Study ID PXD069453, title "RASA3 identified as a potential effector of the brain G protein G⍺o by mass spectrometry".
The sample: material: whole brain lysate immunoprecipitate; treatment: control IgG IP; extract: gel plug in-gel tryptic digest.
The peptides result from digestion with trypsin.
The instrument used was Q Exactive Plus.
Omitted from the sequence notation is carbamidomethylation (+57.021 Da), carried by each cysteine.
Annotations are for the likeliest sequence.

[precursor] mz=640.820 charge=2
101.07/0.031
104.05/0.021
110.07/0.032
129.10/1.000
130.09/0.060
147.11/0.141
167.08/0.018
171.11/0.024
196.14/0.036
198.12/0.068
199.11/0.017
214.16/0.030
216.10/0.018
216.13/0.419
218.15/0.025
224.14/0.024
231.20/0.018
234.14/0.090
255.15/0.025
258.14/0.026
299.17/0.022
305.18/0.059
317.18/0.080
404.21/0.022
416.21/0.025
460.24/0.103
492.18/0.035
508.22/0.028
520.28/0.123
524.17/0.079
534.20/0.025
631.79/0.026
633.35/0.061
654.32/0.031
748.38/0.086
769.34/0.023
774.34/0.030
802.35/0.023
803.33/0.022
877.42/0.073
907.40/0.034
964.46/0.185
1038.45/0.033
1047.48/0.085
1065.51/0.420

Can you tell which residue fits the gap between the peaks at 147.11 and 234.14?
The match is serine (S): gap 87.03, residue mass 87.03.

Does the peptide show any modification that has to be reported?
No, there is none to report.

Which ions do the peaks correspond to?
ion	m/z
y1	147.11
y2	234.14
y3	305.18
y5	520.28
y6	633.35
y7	748.38
y8	877.42
y9	964.46
y10	1065.51
b2	216.13
b3	317.18
b4	404.21
b10	1047.48
y1-H2O	129.10
y1-NH3	130.09
y4-NH3	416.21
b2-H2O	198.12
b2-NH3	199.11
b3-H2O	299.17
int SQ	216.10
Q immonium	101.07

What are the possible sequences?
1. SKTSEDISQASK: confident, 99%

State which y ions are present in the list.
y1, y2, y3, y5, y6, y7, y8, y9 and y10.

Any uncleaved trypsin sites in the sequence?
1 in total, after K2.

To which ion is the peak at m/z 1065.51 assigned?
That's y10 at m/z 1065.51, in other words the last 10 residues (TSEDISQASK), charge 1+.